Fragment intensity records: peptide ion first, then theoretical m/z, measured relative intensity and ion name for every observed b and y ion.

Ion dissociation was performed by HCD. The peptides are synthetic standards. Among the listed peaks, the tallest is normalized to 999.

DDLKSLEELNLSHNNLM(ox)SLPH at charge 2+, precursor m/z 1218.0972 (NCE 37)
156.0768 (599) [y1]
231.0612 (90) [b2]
253.1295 (999) [y2]
344.1452 (70) [b3]
366.2136 (40) [y3]
453.2456 (30) [y4]
472.2402 (30) [b4]
559.2722 (150) [b5]
583.2746 (20) [y10^2+]
600.2810 (30) [y5]
672.3563 (40) [b6]
679.3459 (40) [b12^2+]
801.3989 (30) [b7]
827.4080 (20) [y7]
861.9183 (40) [b15^2+]
918.4603 (20) [b16^2+]
930.4415 (20) [b8]
941.4509 (30) [y8]
1035.4940 (20) [b18^2+]
1043.5255 (30) [b9]
1078.5099 (20) [y9]
1157.5685 (20) [b10]
1165.5419 (20) [y10]

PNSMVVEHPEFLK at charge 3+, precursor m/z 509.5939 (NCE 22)
147.1128 (118) [y1]
212.1030 (353) [b2]
260.1969 (176) [y2]
385.7134 (118) [y6^2+]
447.7105 (294) [b8^2+]
499.7689 (176) [y8^2+]
549.3031 (235) [y9^2+]
614.8234 (235) [y10^2+]
633.3607 (470) [y5]
658.3394 (999) [y11^2+]
690.8345 (176) [b12^2+]
715.3608 (881) [y12^2+]
757.3549 (118) [b7]
770.4196 (118) [y6]
899.4622 (118) [y7]

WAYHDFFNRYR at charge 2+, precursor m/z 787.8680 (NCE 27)
175.1190 (250) [y1]
258.1237 (120) [b2]
338.1823 (100) [y2]
451.7352 (190) [y6^2+]
494.2834 (30) [y3]
509.2487 (80) [y7^2+]
558.2460 (90) [b4]
577.7781 (190) [y8^2+]
659.3098 (270) [y9^2+]
673.2729 (919) [b5]
694.8284 (100) [y10^2+]
700.8122 (60) [b10^2+]
755.3947 (60) [y5]
902.4631 (999) [y6]
967.4097 (20) [b7]
1017.4901 (120) [y7]
1154.5490 (20) [y8]
1237.5537 (100) [b9]
1400.6171 (110) [b10]

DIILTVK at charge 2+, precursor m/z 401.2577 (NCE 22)
147.1128 (20) [y1]
229.1183 (270) [b2]
246.1812 (30) [y2]
287.2021 (20) [y5^2+]
342.2024 (40) [b3]
343.7442 (10) [y6^2+]
347.2289 (70) [y3]
460.3130 (220) [y4]
573.3970 (999) [y5]

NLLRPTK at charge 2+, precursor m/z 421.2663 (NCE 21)
147.1128 (80) [y1]
228.1343 (350) [b2]
307.7029 (40) [y5^2+]
341.2183 (40) [b3]
345.2133 (70) [y3]
364.2449 (130) [y6^2+]
497.3195 (80) [b4]
501.3144 (130) [y4]
614.3984 (999) [y5]
695.4199 (110) [b6]
727.4825 (50) [y6]

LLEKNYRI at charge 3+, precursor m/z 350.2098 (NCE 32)
132.1019 (150) [y1]
288.2030 (150) [y2]
347.2057 (210) [y5^2+]
411.7271 (140) [y6^2+]
451.2664 (330) [y3]
468.2691 (90) [y7^2+]
565.3093 (999) [y4]
693.4042 (719) [y5]
822.4468 (360) [y6]